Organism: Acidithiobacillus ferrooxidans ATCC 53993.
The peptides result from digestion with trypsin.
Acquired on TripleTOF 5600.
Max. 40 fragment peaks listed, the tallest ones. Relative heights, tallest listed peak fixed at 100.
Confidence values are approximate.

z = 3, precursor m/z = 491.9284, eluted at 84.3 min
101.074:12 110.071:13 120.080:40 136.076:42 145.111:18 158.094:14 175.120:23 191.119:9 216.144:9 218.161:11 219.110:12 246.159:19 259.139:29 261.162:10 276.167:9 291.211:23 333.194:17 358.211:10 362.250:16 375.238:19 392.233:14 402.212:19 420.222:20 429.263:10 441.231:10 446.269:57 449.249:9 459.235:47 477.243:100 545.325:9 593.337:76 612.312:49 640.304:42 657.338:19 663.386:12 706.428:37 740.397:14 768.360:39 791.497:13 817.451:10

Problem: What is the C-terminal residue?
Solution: Arginine, symbol R.

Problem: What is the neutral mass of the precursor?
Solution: 1472.763 Da, where the mass equals 3 times (m/z − 1.00728).

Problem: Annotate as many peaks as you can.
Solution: immonium F 120.080 | immonium Y 136.076 | intact tag 145.111 | y1-NH3 158.094 | y1 175.120 | a1 218.161 | b1 246.159 | y2-NH3 259.139 | internal-IF 261.162 | y2 276.167 | b2 333.194 | y3-NH3 358.211 | y3 375.238 | a3 392.233 | b3-H2O 402.212 | b3 420.222 | y4 446.269 | a4 449.249 | b4-H2O 459.235 | b4 477.243 | y5 593.337 | a5 612.312 | b5 640.304 | y6 706.428 | b6 768.360 | y7-NH3 817.451

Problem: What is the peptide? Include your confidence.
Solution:
1) (itraq4)-TSSGYQIFAVTR | very high, 99%

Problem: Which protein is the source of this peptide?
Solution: Peptidylprolyl isomerase (DN052_02395, A0A2W1K5D3), residues 456 to 467.

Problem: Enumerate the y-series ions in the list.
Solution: y1, y2, y3, y4, y5 and y6.

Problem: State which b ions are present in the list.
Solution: b1, b2, b3, b4, b5 and b6.

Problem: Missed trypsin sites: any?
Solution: It has none.